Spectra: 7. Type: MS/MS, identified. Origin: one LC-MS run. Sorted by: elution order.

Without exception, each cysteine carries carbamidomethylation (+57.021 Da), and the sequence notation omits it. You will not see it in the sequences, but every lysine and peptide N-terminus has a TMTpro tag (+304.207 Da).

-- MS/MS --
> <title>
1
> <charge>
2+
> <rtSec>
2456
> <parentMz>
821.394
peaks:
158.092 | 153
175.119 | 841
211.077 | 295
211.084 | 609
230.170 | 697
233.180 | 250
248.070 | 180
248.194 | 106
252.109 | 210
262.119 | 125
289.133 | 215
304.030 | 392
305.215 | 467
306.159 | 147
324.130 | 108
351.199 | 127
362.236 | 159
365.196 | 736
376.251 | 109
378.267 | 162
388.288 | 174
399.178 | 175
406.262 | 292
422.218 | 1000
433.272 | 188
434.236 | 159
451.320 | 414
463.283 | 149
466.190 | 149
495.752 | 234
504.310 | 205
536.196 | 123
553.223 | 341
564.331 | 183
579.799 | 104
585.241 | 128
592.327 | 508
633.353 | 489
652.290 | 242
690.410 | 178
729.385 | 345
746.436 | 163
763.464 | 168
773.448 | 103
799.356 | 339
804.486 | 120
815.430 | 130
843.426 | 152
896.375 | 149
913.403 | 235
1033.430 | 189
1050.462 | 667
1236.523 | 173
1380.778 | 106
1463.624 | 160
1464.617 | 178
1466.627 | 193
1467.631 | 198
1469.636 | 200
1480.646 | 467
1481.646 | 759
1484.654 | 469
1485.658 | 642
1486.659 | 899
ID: TGEHNFVSCMR (prob. 0.99)
Mods: only the fixed ones
Monoisotopic mass: 1640.7724 Da
Stretches of unproven order: none
Peak annotations:
- y1-NH3, 158.09
- y1, 175.12
- y2-NH3, 289.13
- tag ion, 305.22
- y2, 306.16
- int. GEH, 324.13
- a1, 378.27
- int. HNF, 399.18
- b1, 406.26
- b5++, 422.22
- b2, 463.28
- y3, 466.19
- b6++, 495.75
- y4-NH3, 536.20
- y4, 553.22
- a3, 564.33
- b8-H2O++, 579.80
- b3, 592.33
- y5, 652.29
- b4, 729.39
- y6, 799.36
- a5, 815.43
- b5, 843.43
- y7-NH3, 896.38
- y7, 913.40
- y8-NH3, 1033.43
- y8, 1050.46
- y10, 1236.52

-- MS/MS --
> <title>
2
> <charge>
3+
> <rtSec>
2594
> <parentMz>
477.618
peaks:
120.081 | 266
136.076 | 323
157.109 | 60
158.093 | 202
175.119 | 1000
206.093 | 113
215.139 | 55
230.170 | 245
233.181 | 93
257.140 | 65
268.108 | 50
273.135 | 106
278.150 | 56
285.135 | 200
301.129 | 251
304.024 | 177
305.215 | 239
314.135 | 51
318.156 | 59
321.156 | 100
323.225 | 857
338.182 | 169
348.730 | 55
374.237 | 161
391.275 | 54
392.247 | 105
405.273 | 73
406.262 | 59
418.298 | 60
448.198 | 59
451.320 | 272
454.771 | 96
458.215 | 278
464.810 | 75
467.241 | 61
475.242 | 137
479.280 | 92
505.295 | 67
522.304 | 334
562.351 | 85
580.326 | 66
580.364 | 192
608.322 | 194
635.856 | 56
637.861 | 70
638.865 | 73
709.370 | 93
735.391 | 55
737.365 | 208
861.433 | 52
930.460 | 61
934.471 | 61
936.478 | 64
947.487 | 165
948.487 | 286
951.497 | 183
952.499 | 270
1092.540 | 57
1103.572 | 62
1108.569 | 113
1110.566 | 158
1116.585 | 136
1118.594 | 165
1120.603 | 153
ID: SSTGTLEK (prob. 0.90)
Mods: only the fixed ones
Monoisotopic mass: 1429.8274 Da
Species: Rattus norvegicus
Stretches of unproven order: G4-L6
Peak annotations:
- tag ion, 305.22
- b1, 392.25
- y1, 451.32
- b2, 479.28
- y2-H2O, 562.35
- b3, 580.33
- y2, 580.36

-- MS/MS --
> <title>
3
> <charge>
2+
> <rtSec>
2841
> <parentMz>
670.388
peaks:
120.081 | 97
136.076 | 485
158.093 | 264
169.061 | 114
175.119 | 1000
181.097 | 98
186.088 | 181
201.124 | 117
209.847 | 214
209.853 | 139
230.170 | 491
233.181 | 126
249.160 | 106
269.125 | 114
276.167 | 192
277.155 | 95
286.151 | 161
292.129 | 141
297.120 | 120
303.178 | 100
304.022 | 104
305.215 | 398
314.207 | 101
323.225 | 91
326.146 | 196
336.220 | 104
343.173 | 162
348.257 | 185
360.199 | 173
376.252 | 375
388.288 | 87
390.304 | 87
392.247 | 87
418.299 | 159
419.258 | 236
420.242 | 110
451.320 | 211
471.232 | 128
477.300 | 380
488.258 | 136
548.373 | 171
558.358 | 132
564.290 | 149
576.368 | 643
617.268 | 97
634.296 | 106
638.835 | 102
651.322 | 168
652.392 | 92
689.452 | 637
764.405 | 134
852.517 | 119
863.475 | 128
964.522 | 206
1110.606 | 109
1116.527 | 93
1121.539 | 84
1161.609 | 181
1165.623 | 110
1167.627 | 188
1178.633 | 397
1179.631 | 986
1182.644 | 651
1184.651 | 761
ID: ATVLYQGQR (prob. 0.99)
Mods: only the fixed ones
Monoisotopic mass: 1338.7580 Da
Species: Rattus norvegicus
Stretches of unproven order: none
Peak annotations:
- immonium Y, 136.08
- y1-NH3, 158.09
- y1, 175.12
- int. QG, 186.09
- int. TV, 201.12
- int. LY-CO, 249.16
- int. LY, 277.16
- y2-NH3, 286.15
- int. YQ, 292.13
- y2, 303.18
- tag ion, 305.22
- int. TVL, 314.21
- y3-NH3, 343.17
- a1, 348.26
- y3, 360.20
- b1, 376.25
- y4-NH3, 471.23
- b2, 477.30
- y4, 488.26
- a3, 548.37
- b3-H2O, 558.36
- b3, 576.37
- y5-NH3, 634.30
- y5, 651.32
- b4, 689.45
- y6, 764.41
- b5, 852.52
- y7, 863.48
- y8, 964.52

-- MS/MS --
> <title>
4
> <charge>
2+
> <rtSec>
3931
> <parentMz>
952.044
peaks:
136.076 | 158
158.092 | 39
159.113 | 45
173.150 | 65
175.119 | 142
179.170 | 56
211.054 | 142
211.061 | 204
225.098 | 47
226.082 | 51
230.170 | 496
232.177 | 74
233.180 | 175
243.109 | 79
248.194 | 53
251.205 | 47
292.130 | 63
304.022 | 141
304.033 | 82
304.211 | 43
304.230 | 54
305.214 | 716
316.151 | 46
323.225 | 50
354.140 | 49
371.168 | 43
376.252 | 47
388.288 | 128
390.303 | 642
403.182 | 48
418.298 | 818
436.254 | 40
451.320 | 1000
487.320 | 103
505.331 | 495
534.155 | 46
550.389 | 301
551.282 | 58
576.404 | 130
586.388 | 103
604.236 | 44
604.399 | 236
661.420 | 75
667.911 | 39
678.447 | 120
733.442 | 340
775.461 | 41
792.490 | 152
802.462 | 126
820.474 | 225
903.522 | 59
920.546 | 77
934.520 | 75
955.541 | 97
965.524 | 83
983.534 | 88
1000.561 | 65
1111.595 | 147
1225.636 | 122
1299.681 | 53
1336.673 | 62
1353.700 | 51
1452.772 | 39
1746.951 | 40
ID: ISVESYQNQVK (prob. 0.99)
Mods: only the fixed ones
Monoisotopic mass: 1902.0708 Da
Species: Rattus norvegicus
Stretches of unproven order: none
Peak annotations:
- immonium Y, 136.08
- int. QN, 243.11
- int. YQ, 292.13
- tag ion, 305.21
- int. SVE, 316.15
- int. QNQ, 371.17
- a1, 390.30
- int. SVES, 403.18
- b1, 418.30
- y1, 451.32
- b2-H2O, 487.32
- b2, 505.33
- y2, 550.39
- a3, 576.40
- b3-H2O, 586.39
- b3, 604.40
- y3-NH3, 661.42
- y3, 678.45
- b4, 733.44
- y4-NH3, 775.46
- y4, 792.49
- b5-H2O, 802.46
- b5, 820.47
- y5-NH3, 903.52
- y5, 920.55
- a6, 955.54
- b6-H2O, 965.52
- b6, 983.53
- b7, 1111.60
- b8, 1225.64
- y8, 1299.68
- b9-NH3, 1336.67
- b9, 1353.70
- b10, 1452.77

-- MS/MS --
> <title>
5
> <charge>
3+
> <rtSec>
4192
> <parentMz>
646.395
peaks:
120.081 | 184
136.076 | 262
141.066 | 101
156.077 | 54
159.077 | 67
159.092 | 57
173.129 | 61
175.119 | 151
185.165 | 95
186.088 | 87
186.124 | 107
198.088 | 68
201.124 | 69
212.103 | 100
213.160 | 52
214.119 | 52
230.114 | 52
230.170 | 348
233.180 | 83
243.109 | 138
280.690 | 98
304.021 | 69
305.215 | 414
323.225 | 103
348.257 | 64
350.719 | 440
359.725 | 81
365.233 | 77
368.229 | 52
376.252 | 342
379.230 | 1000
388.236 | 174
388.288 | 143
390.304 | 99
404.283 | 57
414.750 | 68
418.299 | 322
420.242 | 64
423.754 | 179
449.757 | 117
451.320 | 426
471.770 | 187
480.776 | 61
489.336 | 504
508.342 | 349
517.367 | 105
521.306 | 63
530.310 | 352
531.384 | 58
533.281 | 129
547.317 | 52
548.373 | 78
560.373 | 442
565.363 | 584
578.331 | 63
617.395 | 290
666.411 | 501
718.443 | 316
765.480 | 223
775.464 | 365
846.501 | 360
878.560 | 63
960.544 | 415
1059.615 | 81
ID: AIAGTGANVIVTGGK (prob. 0.99)
Mods: only the fixed ones
Monoisotopic mass: 1936.1603 Da
Species: Rattus norvegicus
Stretches of unproven order: none
Peak annotations:
- int. GT-H2O, 141.07
- int. GT, 159.08
- int. VT-CO, 173.13
- int. VI-CO, 185.17
- int. AN, 186.09
- int. NV-CO, 186.12
- int. VT, 201.12
- int. AGT-H2O, 212.10
- int. VI, 213.16
- int. NV, 214.12
- int. AGT, 230.11
- int. GAN, 243.11
- tag ion, 305.22
- a1, 348.26
- b1, 376.25
- y1, 451.32
- b2, 489.34
- y2, 508.34
- b3, 560.37
- y3, 565.36
- b4, 617.40
- y4, 666.41
- b5, 718.44
- y5, 765.48
- b6, 775.46
- b7, 846.50
- y6, 878.56
- b8, 960.54
- b9, 1059.62

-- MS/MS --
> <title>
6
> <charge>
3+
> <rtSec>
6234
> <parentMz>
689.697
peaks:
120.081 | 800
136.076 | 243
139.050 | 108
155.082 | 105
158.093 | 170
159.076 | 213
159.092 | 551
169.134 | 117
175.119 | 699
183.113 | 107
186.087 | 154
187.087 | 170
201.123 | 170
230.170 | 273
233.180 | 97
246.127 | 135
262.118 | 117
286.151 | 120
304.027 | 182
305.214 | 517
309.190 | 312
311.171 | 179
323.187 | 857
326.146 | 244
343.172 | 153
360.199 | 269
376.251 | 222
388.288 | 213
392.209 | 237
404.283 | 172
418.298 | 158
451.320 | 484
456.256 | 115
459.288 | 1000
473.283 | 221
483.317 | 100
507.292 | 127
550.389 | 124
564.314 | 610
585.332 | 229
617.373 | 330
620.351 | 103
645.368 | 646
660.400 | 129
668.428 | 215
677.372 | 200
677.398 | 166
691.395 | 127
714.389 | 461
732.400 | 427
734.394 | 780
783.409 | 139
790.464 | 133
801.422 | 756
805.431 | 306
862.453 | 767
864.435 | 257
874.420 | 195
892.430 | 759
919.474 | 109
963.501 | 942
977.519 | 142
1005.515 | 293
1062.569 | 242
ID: PGWSCLVTGAGGFLGQR (prob. 0.99)
Mods: only the fixed ones
Monoisotopic mass: 2066.0692 Da
Stretches of unproven order: P1-G2, G15-Q16
Peak annotations:
- immonium F, 120.08
- y1-NH3, 158.09
- int. TG, 159.08
- immonium W, 159.09
- y1, 175.12
- int. VT-H2O, 183.11
- int. GQ, 186.09
- int. VT, 201.12
- int. GGF, 262.12
- y2-NH3, 286.15
- tag ion, 305.21
- y3-NH3, 343.17
- y3, 360.20
- y4-NH3, 456.26
- b2, 459.29
- y4, 473.28
- a3, 617.37
- y5, 620.35
- b3, 645.37
- y6, 677.37
- b4-H2O, 714.39
- b4, 732.40
- y7, 734.39
- y8, 805.43
- y9, 862.45
- a5, 864.44
- b5-H2O, 874.42
- b5, 892.43
- y10, 963.50
- a6, 977.52
- b6, 1005.52
- y11, 1062.57

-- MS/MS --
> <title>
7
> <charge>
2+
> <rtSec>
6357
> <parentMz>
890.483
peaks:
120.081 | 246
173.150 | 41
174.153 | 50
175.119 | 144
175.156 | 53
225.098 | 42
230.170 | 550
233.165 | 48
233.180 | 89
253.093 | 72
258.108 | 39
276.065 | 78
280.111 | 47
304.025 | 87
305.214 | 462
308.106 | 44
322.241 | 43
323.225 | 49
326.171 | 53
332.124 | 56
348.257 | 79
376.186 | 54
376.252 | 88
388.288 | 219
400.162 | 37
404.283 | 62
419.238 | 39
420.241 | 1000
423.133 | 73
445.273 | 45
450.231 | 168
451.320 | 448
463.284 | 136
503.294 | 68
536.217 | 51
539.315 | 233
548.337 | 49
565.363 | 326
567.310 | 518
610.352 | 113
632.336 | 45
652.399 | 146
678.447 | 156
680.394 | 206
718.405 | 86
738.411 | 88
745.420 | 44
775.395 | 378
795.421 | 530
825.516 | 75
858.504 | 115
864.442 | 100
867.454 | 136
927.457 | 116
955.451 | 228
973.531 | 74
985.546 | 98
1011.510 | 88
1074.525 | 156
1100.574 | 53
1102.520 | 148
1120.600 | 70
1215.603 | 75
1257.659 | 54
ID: DFIDCFLNK (prob. 0.99)
Mods: only the fixed ones
Monoisotopic mass: 1778.9522 Da
Species: Rattus norvegicus
Stretches of unproven order: none
Peak annotations:
- immonium F, 120.08
- int. DC, 276.07
- int. CF-CO, 280.11
- tag ion, 305.21
- int. CF, 308.11
- int. FID, 376.19
- b1, 420.24
- int. DCF, 423.13
- y1, 451.32
- int. FIDC, 536.22
- a2, 539.32
- y2-NH3, 548.34
- y2, 565.36
- b2, 567.31
- a3, 652.40
- y3, 678.45
- b3, 680.39
- b4, 795.42
- y4, 825.52
- a5, 927.46
- b5, 955.45
- y5, 985.55
- a6, 1074.53
- y6, 1100.57
- b6, 1102.52
- b7, 1215.60

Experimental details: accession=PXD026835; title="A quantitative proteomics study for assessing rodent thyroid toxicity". Sample source (organism): Rattus norvegicus. The sample: strain: Wistar (RjHan:WI), male; material: liver; fraction: 1. Protease used: trypsin. Instrument = Q Exactive HF; fragmentation = HCD.